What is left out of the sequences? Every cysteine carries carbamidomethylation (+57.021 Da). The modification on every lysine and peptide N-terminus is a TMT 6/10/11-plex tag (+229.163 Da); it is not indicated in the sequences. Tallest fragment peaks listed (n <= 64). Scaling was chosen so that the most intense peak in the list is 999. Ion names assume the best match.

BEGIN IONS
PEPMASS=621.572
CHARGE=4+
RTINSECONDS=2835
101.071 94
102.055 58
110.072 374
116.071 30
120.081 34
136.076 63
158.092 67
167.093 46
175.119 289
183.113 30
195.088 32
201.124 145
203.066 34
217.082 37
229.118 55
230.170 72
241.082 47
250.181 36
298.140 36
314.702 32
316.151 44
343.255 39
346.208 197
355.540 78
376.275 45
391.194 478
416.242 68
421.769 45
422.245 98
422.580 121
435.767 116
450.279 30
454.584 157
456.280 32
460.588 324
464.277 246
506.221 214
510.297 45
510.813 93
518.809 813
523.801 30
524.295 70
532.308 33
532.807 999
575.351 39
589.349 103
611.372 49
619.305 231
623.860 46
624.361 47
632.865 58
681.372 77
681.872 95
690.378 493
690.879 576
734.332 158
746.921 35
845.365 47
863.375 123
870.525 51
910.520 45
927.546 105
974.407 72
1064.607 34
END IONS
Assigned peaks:
| m/z | ion |
|---|---|
| 175.119 | y_1 |
| 391.194 | y_3 |
| 506.221 | y_4 |
| 619.305 | y_5 |
| 734.332 | y_6 |
| 863.375 | y_7 |
| 343.255 | b_1 |
| 250.181 | b_2 2+ |
| 314.702 | b_3 2+ |
| 870.525 | b_5 |
| 435.767 | b_5 2+ |
| 927.546 | b_6 |
| 464.277 | b_6 2+ |
| 1064.607 | b_7 |
| 532.807 | b_7 2+ |
| 355.540 | b_7 3+ |
| 589.349 | b_8 2+ |
| 632.865 | b_9 2+ |
| 422.245 | b_9 3+ |
| 690.378 | b_10 2+ |
| 460.588 | b_10 3+ |
| 746.921 | b_11 2+ |
| 158.092 | y_1-NH3 |
| 845.365 | y_7-H2O |
| 974.407 | y_8-NH3 |
| 611.372 | b_3-NH3 |
| 910.520 | b_6-NH3 |
| 523.801 | b_7-H2O 2+ |
| 524.295 | b_7-NH3 2+ |
| 623.860 | b_9-H2O 2+ |
| 681.372 | b_10-H2O 2+ |
| 167.093 | GH-CO internal |
| 183.113 | IS-H2O internal |
| 195.088 | GH internal |
| 201.124 | IS internal |
| 203.066 | SD internal |
| 217.082 | SE internal |
| 229.118 | DL internal |
| 298.140 | ISD-H2O internal |
| 316.151 | ISD internal |
| 101.071 | imm Q |
| 102.055 | imm E |
| 110.072 | imm H |
| 230.170 | tag ion |
| 422.580 | b_9 3+ iso1 |
| 624.361 | b_9-H2O 2+ iso1 |
| 681.872 | b_10-H2O 2+ iso1 |
| 690.879 | b_10 2+ iso1 |
Hits:
#1 IRELEGHISDLQEDLDSER (near certain)
Matched intensity: 79%
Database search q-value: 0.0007
Neutral mass: 2482.259 Da
Order not fixed by the main ion series: L4-E5, S17-E18

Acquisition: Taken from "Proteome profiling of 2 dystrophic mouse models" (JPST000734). Organism: Mus musculus. The sample: strain: C57BL/6 background; material: tibialis anterior muscle; health: mixed: healthy and Duchenne muscular dystrophy models; time: 80 weeks of age; multiplexed genotypes: wild type, mdx, mdx52 (3 mice each); fraction: IEF fraction 31. Digestion enzyme: trypsin. Setup: Q Exactive, HCD.